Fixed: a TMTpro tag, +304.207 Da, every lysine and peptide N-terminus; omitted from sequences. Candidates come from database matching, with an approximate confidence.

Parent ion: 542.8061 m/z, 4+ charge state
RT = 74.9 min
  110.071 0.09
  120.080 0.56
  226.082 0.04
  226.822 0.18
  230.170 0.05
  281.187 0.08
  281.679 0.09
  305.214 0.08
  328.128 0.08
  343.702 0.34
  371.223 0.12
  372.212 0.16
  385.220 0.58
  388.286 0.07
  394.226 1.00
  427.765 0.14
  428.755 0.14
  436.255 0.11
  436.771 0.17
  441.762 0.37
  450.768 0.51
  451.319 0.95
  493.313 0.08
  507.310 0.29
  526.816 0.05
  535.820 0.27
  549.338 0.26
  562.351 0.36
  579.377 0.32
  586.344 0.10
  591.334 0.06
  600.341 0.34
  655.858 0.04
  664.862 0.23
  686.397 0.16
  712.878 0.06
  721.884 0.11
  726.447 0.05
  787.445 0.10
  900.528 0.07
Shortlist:
1. MIHTLLGEENFQK - 99%
Mods: only the fixed ones | Formula: C85[13C]14H160N20[15N]4O27S | Explained intensity: 84% | Cleavages seen: 12 of 12 | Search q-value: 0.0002
Ions assigned: 110.071 = Imm-H, 120.080 = Imm-F, 281.679 = y2-NH3²⁺, 305.214 = intact tag, 343.702 = b3²⁺, 385.220 = b4-H2O²⁺, 394.226 = b4²⁺, 436.255 = b1, 441.762 = b5-H2O²⁺, 450.768 = b5²⁺, 451.319 = y1, 507.310 = b6²⁺, 526.816 = b7-H2O²⁺, 535.820 = b7²⁺, 549.338 = b2, 562.351 = y2-NH3, 579.377 = y2, 591.334 = b8-H2O²⁺, 600.341 = b8²⁺, 655.858 = b9-H2O²⁺, 664.862 = b9²⁺, 686.397 = b3, 712.878 = b10-H2O²⁺, 721.884 = b10²⁺, 726.447 = y3, 787.445 = b4, 900.528 = b5

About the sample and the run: Digestion was done with trypsin. The mass spectrometer was Orbitrap Fusion Lumos.